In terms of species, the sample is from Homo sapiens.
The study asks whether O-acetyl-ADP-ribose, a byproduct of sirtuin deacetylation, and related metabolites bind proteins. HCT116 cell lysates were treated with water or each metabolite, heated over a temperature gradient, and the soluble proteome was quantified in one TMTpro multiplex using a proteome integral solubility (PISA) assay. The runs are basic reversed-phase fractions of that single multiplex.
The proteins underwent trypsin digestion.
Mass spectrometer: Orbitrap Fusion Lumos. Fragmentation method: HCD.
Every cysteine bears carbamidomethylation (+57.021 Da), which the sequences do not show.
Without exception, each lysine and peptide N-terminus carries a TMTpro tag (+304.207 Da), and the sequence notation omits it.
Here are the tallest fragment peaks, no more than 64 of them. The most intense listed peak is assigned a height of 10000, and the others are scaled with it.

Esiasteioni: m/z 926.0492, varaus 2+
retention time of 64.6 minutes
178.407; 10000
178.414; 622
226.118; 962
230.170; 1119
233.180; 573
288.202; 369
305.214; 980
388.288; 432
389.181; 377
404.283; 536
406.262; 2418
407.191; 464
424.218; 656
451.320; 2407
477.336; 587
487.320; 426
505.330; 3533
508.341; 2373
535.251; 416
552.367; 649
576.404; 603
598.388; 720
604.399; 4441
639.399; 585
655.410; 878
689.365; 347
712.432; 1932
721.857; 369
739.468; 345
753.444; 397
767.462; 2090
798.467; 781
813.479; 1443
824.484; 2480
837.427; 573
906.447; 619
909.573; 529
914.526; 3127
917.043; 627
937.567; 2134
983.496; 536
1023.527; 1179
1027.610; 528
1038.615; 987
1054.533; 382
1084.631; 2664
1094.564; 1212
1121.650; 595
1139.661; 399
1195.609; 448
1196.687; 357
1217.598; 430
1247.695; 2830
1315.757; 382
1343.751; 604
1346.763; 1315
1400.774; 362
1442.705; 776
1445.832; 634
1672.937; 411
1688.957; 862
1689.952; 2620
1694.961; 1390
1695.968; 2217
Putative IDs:
* TVVYGITTGFGK (0.99)
Calculated mass: 1850.0799 Da; Mass error: +2.1 ppm; Share of listed intensity explained: 58%; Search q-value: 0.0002; From protein: Histidine ammonia-lyase (HAL, P42357); Position in protein: 161-172; Species: Homo sapiens; Neutral mass: 1850.084 Da; Order not shown by the fragments: none
Matched peaks: b3 (604.399) | b2 (505.330) | y6 (914.526) | y9 (1247.695) | y8 (1084.631) | b5 (824.484) | b1 (406.262) | y1 (451.320) | y2 (508.341) | b6 (937.567) | b4 (767.462) | y4 (712.432) | y5 (813.479) | y10 (1346.763) | b7 (1038.615) | whole tag (305.214) | y3 (655.410) | y11 (1445.832) | precursor-H2O++ (917.043) | b10 (1343.751) | a3 (576.404) | b8-H2O (1121.650) | a2 (477.336) | a6 (909.573) | y7 (1027.610) | internal-TTGF (407.191) | b2-H2O (487.320) | b8 (1139.661) | a10 (1315.757) | b11 (1400.774) | b9 (1196.687) | a4 (739.468)